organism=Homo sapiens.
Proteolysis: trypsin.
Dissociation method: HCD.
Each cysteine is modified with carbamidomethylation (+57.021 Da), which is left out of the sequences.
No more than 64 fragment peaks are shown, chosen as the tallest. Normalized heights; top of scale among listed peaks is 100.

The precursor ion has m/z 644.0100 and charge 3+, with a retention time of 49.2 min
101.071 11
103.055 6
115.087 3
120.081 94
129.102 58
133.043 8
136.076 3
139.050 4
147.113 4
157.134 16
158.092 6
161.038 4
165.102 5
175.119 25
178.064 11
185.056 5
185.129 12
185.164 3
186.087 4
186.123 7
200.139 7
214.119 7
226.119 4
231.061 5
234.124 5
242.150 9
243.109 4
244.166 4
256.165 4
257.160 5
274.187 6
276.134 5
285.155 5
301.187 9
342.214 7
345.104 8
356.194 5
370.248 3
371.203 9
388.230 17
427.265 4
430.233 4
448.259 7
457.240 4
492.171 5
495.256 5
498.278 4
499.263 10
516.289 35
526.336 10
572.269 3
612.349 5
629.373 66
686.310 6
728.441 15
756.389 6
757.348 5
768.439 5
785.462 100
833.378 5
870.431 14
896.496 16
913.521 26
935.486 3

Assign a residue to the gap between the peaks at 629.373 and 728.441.
A gap of 99.068 fits valine (V), residue mass 99.068.

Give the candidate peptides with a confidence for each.
IAKGGVN[Deamidated]DNFQGVLQNVR (0.95) / IAKGGVNDN[Deamidated]FQGVLQNVR (0.05)
The peaks do not settle the modification site.

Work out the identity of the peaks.
y7	785.462
imm. F	120.081
y5	629.373
y4	516.289
y8	913.521
y1	175.119
y3	388.230
y8-NH3	896.496
a2	157.134
y6	728.441
b9	870.431
b2	185.129
imm. Q	101.071
b6	526.336
y4-NH3	499.263
y3-NH3	371.203
internal LQ	242.150
internal N[Deamidated]DN	345.104
internal AK	200.139
internal NV	214.119
internal KGGV	342.214
internal KG	186.123
y2	274.187
b8	756.389
y1-NH3	158.092
internal QGV	285.155
y2-NH3	257.160
internal N[Deamidated]DNF	492.171
internal LQN	356.194
y7-NH3	768.439
internal N[Deamidated]D	231.061
internal FQ	276.134
y5-NH3	612.349
b5	427.265
internal QG	186.087
y4-H2O	498.278
internal QN	243.109
b4	370.248

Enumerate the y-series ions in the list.
y1, y2, y3, y4, y5, y6, y7 and y8.

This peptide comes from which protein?
Thrombospondin-1 (THBS1, P07996), residues 199 to 216.